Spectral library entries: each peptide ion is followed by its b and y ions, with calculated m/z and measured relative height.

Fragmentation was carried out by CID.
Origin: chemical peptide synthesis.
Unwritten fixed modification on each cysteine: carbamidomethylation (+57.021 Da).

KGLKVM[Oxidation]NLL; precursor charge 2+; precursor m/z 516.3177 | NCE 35
186.124	1	b2
214.155	1	b4(2+)
245.186	3	y2
299.208	7	b3
337.207	1	b6(2+)
359.229	1	y3
367.217	1	y6(2+)
394.228	5	b7(2+)
427.303	9	b4
450.770	100	b8(2+)
452.270	2	y8(2+)
506.264	6	y4
526.371	4	b5
605.333	3	y5
673.407	12	b6
733.428	2	y6
787.449	7	b7
846.512	3	y7
900.534	2	b8
903.533	26	y8

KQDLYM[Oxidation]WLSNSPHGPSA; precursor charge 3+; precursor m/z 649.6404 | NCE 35
243.140	1	b4(2+)
257.161	1	b2
274.140	4	y3
283.140	2	y6(2+)
326.656	6	y7(2+)
331.161	3	y4
372.188	2	b3
383.678	5	y8(2+)
398.189	6	b6(2+)
427.194	13	y9(2+)
468.220	12	y5
483.736	11	y10(2+)
485.272	8	b4
491.229	29	b7(2+)
547.771	90	b8(2+)
565.273	23	y6
576.775	20	y11(2+)
591.287	38	b9(2+)
648.308	1	b10(2+)
648.335	1	b5
652.305	1	y7
691.824	32	b11(2+)
731.825	7	y13(2+)
740.350	3	b12(2+)
766.348	24	y8
788.367	5	y14(2+)
795.371	18	b6
808.880	6	b13(2+)
837.391	25	b14(2+)
853.380	100	y9
885.917	4	b15(2+)
909.909	26	y16(2+)
929.433	31	b16(2+)
966.464	29	y10
981.450	18	b7
1094.534	13	b8
1152.543	3	y11
1181.566	3	b9
1295.609	2	b10
1382.641	1	b11

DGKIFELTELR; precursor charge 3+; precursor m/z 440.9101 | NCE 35
151.079	1	b3(2+)
173.056	1	b2
175.119	5	y1
209.126	2	y3(2+)
259.650	34	y4(2+)
281.155	2	b5(2+)
288.203	29	y2
301.151	6	b3
316.192	32	y5(2+)
345.676	25	b6(2+)
380.714	2	y6(2+)
402.219	41	b7(2+)
414.235	10	b4
417.246	51	y3
452.742	23	b8(2+)
454.248	5	y7(2+)
517.264	12	b9(2+)
518.293	100	y4
561.303	15	b5
573.806	4	b10(2+)
574.837	5	y9(2+)
603.348	1	y10(2+)
631.377	21	y5
690.346	60	b6
760.420	1	y6
803.430	18	b7
904.477	1	b8
1033.520	1	b9

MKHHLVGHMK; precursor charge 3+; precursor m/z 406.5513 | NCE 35
147.113	8	y1
199.104	3	b3(2+)
208.110	3	y3(2+)
236.620	3	y4(2+)
260.143	11	b2
267.634	6	b4(2+)
278.153	6	y2
286.155	14	y5(2+)
324.176	21	b5(2+)
342.697	10	y6(2+)
373.710	23	b6(2+)
397.202	100	b3
402.221	3	b7(2+)
411.226	3	y7(2+)
415.212	11	y3
470.750	28	b8(2+)
472.234	19	y4
479.756	64	y8(2+)
534.261	5	b4
536.271	35	b9(2+)
543.803	26	y9(2+)
571.302	18	y5
647.345	1	b5
684.386	6	y6
746.413	4	b6
803.435	1	b7
821.445	2	y7
958.504	1	y8

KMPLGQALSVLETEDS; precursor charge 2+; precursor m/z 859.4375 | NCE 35
260.143	3	b2
350.119	6	y3
357.195	1	b3
420.244	1	b8(2+)
451.167	17	y4
470.280	8	b4
513.294	2	b10(2+)
527.301	6	b5
580.210	21	y5
634.358	7	b12(2+)
655.360	20	b6
684.881	18	b13(2+)
693.294	56	y6
726.397	22	b7
749.403	42	b14(2+)
792.362	16	y7
806.916	100	b15(2+)
839.481	69	b8
879.394	19	y8
926.513	21	b9
992.478	13	y9
1025.581	84	b10
1063.515	10	y10
1138.665	59	b11
1191.574	3	y11
1248.595	12	y12
1267.708	67	b12
1361.679	1	y13
1368.755	17	b13
1458.732	27	y14
1497.798	2	b14
1589.773	1	y15

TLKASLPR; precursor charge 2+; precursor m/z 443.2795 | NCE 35
175.119	1	y1
215.139	6	b2
236.648	1	y4(2+)
251.155	1	b5(2+)
272.166	4	y5(2+)
272.172	4	y2
336.214	100	y6(2+)
343.234	4	b3
385.256	5	y3
392.756	6	y7(2+)
414.271	14	b4
472.288	30	y4
501.303	2	b5
543.325	71	y5
614.387	3	b6
671.420	37	y6
711.440	1	b7
784.504	1	y7

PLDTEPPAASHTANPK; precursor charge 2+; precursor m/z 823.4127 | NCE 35
244.166	1	y2
326.171	10	b3
358.208	1	y3
413.214	1	y8(2+)
427.219	3	b4
429.246	1	y4
448.733	1	y9(2+)
497.259	1	y10(2+)
530.293	1	y5
545.786	11	y11(2+)
556.261	24	b5
609.293	1	b12(2+)
610.307	1	y12(2+)
644.812	1	b13(2+)
653.314	2	b6
660.831	2	y13(2+)
667.352	2	y6
701.833	2	b14(2+)
718.344	5	y14(2+)
750.360	1	b15(2+)
750.367	1	b7
754.384	4	y7
774.886	2	y15(2+)
825.421	1	y8
892.441	3	b9
896.458	1	y9
979.473	1	b10
993.511	6	y10
1090.564	100	y11
1116.532	1	b11
1217.580	1	b12
1219.607	4	y12
1288.617	2	b13
1320.654	3	y13
1402.660	4	b14
1435.681	1	y14
1499.713	1	b15
1548.765	1	y15

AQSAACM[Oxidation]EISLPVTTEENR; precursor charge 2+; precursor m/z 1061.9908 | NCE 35
358.172	1	b4
418.204	2	y3
429.209	1	b5
547.247	4	y4
573.293	1	y10(2+)
589.240	1	b6
648.295	6	y5
694.357	1	y12(2+)
736.275	1	b7
749.342	16	y6
767.875	1	y13(2+)
848.411	3	y7
865.318	2	b8
883.408	1	y15(2+)
918.927	2	y16(2+)
945.464	100	y8
962.443	5	y17(2+)
978.402	11	b9
1026.472	1	y18(2+)
1058.548	1	y9
1065.434	1	b10
1145.580	30	y10
1178.518	21	b11
1258.664	6	y11
1275.571	1	b12
1374.639	5	b13
1387.706	3	y12
1475.687	1	b14
1534.742	2	y13
1576.734	1	b15
1694.772	3	y14
1705.777	1	b16
1765.810	2	y15
1834.820	1	b17
1836.847	1	y16
1923.879	1	y17
1948.863	1	b18

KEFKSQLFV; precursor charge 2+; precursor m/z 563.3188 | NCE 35
258.145	5	b2
265.155	28	y2
267.158	1	b4(2+)
310.674	1	b5(2+)
361.216	1	y6(2+)
374.703	2	b6(2+)
378.239	3	y3
405.213	23	b3
431.245	12	b7(2+)
434.750	1	y7(2+)
499.271	1	y8(2+)
504.779	100	b8(2+)
506.297	2	y4
533.308	20	b4
593.329	3	y5
620.340	4	b5
721.424	7	y6
748.399	12	b6
861.483	42	b7
868.493	31	y7
997.535	44	y8
1008.551	4	b8

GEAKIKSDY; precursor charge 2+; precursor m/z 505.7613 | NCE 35
182.081	13	y1
187.071	5	b2
256.621	1	y4(2+)
258.108	4	b3
297.108	2	y2
313.163	2	y5(2+)
314.195	1	b6(2+)
357.711	5	b7(2+)
377.211	2	y6(2+)
384.140	2	y3
386.203	7	b4
412.729	100	y7(2+)
415.224	47	b8(2+)
477.251	1	y8(2+)
499.287	31	b5
512.235	1	y4
625.319	33	y5
627.382	8	b6
714.414	3	b7
753.414	6	y6
824.451	9	y7
829.441	6	b8

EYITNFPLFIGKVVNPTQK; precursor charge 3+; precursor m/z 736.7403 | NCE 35
237.140	1	y4(2+)
275.171	1	y2
293.113	3	b2
294.161	1	y5(2+)
343.695	1	y6(2+)
376.219	1	y3
393.229	1	y7(2+)
406.197	2	b3
457.277	1	y8(2+)
473.272	2	y4
485.788	10	y9(2+)
507.245	1	b4
542.330	6	y10(2+)
587.315	4	y5
615.864	3	y11(2+)
621.288	1	b5
672.406	2	y12(2+)
686.383	4	y6
712.385	5	b12(2+)
720.932	72	y13(2+)
761.919	1	b13(2+)
768.356	2	b6
785.452	2	y7
794.466	100	y14(2+)
811.453	1	b14(2+)
865.409	1	b7
868.475	1	b15(2+)
902.012	98	y16(2+)
913.547	1	y8
917.001	1	b16(2+)
967.525	1	b17(2+)
970.568	1	y9
978.493	1	b8
1083.652	1	y10
1125.562	1	b9
1230.720	1	y11
1238.646	1	b10
1343.805	1	y12

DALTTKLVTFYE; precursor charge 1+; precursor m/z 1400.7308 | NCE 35
401.203	1	b4
458.192	1	y3
502.251	3	b5
559.240	1	y4
630.346	11	b6
658.308	2	y5
743.430	45	b7
771.392	1	y6
842.498	99	b8
899.487	13	y7
943.546	30	b9
1000.535	8	y8
1090.614	100	b10
1101.583	8	y9
1214.667	5	y10
1253.678	91	b11
1285.704	30	y11

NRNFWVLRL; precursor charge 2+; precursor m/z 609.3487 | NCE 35
250.681	1	y4(2+)
271.151	15	b2
288.203	3	y2
359.675	4	b5(2+)
385.194	6	b3
401.287	8	y3
409.209	6	b6(2+)
417.255	2	y6(2+)
465.751	8	b7(2+)
474.277	6	y7(2+)
500.355	12	y4
532.263	15	b4
543.801	100	b8(2+)
686.435	7	y5
718.342	7	b5
817.410	22	b6
833.503	9	y6
930.494	12	b7
947.546	21	y7
1086.596	5	b8

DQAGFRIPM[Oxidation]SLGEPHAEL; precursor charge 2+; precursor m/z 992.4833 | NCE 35
315.130	1	b3
332.182	1	y3
372.151	1	b4
469.241	4	y4
519.220	1	b5
550.258	1	y10(2+)
560.266	1	b10(2+)
566.293	58	y5
616.808	1	b11(2+)
645.319	1	b12(2+)
655.326	1	y12(2+)
675.321	12	b6
695.336	2	y6
733.377	2	y13(2+)
752.357	14	y7
758.367	1	b14(2+)
788.405	30	b7
826.896	41	b15(2+)
835.422	8	y15(2+)
862.415	54	b16(2+)
865.441	5	y8
870.941	10	y16(2+)
885.458	4	b8
926.936	100	b17(2+)
934.970	48	y17(2+)
952.473	12	y9
1032.493	5	b9
1099.509	2	y10
1119.525	4	b10
1196.562	23	y11
1232.609	18	b11
1289.631	5	b12
1309.646	6	y12
1418.673	79	b13
1465.747	3	y13
1515.726	2	b14
1612.815	1	y14
1652.785	1	b15
1669.837	1	y15
1723.822	1	b16
1740.874	1	y16